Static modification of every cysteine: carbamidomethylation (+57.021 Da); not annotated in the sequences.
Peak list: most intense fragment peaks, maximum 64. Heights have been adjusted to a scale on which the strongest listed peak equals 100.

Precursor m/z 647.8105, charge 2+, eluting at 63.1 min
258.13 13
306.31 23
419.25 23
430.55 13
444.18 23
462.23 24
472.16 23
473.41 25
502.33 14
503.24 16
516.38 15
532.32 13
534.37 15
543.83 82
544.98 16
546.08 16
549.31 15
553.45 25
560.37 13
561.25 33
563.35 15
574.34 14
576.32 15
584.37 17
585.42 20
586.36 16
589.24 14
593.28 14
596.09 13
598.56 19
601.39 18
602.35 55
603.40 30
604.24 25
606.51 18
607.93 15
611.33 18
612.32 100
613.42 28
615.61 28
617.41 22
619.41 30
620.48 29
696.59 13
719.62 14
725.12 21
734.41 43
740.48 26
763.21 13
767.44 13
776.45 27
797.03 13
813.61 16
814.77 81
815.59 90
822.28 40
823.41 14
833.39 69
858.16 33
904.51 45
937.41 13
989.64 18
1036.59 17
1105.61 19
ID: (+42.01)-M(+15.99)NSAVDSLLMR
How sure: confident, 99%
Modified residues: acetylation on the N-terminus and oxidation on M1; Backbone bonds with an ion: 8 of 10; Taxon: Trypanosoma cruzi; Residues whose order the peaks leave open: N2-S3, M10-R11
Assignments:
306.31: y2
419.25: y3
444.18: b4-H2O
462.23: b4
532.32: y4
553.45: y10 2+
561.25: b5
601.39: y5-H2O
602.35: y5-NH3
619.41: y5
734.41: y6
833.39: y7
904.51: y8
1105.61: y10

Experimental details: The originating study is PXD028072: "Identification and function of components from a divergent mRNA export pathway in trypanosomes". The sample originates from Trypanosoma cruzi Dm28c. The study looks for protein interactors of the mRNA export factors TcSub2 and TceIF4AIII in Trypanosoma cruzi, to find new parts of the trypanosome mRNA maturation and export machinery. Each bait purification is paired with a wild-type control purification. The digestion used trypsin. Mass spectrometer used: LTQ Orbitrap XL ETD. Fragment m/z values are accurate only to about 0.5.